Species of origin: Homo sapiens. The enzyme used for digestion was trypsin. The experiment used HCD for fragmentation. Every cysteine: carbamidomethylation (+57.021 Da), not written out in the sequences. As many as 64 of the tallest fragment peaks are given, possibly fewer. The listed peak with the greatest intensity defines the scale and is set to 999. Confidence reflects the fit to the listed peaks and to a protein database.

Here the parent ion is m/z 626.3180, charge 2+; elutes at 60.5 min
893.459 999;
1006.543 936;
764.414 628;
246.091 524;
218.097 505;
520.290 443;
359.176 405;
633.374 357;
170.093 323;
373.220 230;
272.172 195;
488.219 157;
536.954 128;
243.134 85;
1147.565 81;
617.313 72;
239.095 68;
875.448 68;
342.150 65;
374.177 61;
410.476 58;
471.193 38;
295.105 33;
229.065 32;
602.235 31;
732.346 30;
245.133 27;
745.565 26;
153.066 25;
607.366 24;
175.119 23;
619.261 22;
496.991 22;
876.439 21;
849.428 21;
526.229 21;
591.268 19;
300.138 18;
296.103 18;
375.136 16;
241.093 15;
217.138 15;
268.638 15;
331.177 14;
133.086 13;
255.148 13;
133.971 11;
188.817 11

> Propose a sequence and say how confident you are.
NMLEMIFTPR
Certainty: 99%

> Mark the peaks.
  893.459 y7
  1006.543 y8
  764.414 y6
  246.091 b2
  218.097 a2
  520.290 y4
  359.176 b3
  633.374 y5
  373.220 y3
  272.172 y2
  488.219 b4
  243.134 LE internal
  617.313 precursor-H2O 2+
  875.448 y7-H2O
  342.150 b3-NH3
  374.177 MLE internal
  471.193 b4-NH3
  229.065 b2-NH3
  602.235 b5-NH3
  732.346 b6
  245.133 ML internal
  175.119 y1
  619.261 b5
  876.439 y7-NH3
  591.268 a5
  217.138 ML-CO internal
  331.177 a3
  255.148 y2-NH3